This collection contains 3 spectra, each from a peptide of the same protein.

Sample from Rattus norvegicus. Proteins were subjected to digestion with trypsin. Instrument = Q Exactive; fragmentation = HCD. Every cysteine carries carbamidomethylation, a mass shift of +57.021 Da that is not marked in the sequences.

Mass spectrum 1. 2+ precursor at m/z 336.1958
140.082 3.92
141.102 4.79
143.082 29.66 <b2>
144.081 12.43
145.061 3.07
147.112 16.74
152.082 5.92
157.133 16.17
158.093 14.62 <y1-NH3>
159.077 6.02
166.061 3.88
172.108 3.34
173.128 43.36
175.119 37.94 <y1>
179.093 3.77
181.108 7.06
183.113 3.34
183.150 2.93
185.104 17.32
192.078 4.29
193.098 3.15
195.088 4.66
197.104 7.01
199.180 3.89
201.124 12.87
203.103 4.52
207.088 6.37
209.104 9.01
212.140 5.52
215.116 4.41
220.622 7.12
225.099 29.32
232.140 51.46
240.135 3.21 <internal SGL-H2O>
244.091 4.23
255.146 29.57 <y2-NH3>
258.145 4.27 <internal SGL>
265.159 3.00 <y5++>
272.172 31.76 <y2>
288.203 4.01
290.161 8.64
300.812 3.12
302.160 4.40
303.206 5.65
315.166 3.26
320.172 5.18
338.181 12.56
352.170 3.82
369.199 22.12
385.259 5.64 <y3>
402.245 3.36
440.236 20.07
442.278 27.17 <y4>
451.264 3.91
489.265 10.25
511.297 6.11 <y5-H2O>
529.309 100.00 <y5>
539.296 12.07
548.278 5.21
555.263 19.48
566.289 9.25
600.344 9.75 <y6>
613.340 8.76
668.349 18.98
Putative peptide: AASGLPR
Estimated confidence: 0.99
Other possibilities: nothing close
Likely also present: HSILDAHGR (3+), giving 225.099 b2 | 232.140 y2 | 338.181 b3 | 369.199 y3 | 440.236 y4 | 451.264 b4 | 555.263 y5 | 668.349 y6

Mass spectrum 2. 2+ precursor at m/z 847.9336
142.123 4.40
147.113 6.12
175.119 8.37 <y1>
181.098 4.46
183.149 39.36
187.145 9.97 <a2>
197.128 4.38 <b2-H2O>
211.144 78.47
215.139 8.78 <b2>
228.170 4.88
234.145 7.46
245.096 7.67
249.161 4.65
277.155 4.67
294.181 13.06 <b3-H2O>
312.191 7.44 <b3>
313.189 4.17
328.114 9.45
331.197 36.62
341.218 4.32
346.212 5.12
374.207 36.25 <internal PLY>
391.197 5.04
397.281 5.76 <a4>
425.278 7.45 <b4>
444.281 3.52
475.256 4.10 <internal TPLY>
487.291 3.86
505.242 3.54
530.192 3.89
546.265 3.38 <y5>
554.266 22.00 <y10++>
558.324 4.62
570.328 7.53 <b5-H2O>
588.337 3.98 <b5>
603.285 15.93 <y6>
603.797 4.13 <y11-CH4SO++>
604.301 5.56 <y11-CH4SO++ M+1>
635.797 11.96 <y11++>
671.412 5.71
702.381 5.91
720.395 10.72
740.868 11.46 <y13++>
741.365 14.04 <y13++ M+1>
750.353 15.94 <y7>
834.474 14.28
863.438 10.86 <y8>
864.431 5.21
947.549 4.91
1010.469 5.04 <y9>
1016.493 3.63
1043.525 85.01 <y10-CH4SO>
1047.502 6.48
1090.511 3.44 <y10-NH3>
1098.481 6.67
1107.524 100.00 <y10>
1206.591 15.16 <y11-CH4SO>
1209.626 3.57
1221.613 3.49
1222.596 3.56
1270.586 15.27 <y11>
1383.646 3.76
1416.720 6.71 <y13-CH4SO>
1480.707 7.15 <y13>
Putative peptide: LTPLYPM[Oxidation]LFGGGQER
Estimated confidence: 0.99
Other possibilities: nothing close
Likely also present: YDKLTVPDDMAANCIYLNIPSK (3+), giving 147.113 y1 | 234.145 y2 | 331.197 y3 | 444.281 y4 | 558.324 y5 | 671.412 y6 | 720.395 b6 | 834.474 y7 | 947.549 y8 | 1047.502 b9

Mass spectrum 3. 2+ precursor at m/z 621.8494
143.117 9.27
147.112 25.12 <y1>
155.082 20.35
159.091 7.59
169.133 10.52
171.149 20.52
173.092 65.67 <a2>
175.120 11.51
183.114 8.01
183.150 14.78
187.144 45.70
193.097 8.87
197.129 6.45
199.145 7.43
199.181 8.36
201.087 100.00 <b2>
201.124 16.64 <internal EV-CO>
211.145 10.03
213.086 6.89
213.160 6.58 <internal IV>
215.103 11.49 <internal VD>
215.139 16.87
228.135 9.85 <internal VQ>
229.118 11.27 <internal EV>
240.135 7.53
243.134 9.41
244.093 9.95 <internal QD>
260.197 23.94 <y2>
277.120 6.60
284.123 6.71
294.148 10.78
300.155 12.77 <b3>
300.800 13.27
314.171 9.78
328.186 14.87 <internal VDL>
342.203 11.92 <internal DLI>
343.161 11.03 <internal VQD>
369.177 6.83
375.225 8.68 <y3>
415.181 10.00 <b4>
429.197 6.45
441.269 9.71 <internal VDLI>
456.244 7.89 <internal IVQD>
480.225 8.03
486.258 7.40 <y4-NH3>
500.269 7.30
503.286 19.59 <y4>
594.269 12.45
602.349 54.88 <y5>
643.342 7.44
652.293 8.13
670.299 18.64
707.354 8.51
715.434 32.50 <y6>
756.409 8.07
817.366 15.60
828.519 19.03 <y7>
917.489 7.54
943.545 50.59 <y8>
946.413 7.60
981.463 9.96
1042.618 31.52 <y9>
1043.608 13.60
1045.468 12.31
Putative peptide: AEVDLIVQDLK
Estimated confidence: 0.99
Other possibilities: nothing close

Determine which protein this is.
Selenocysteine lyase (Scly, Q68FT9).

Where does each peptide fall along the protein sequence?
AASGLPR (209-215), LTPLYPMLFGGGQER (264-278), AEVDLIVQDLK (412-422).

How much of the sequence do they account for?
They cover 8% of the protein, 33 of its 432 residues.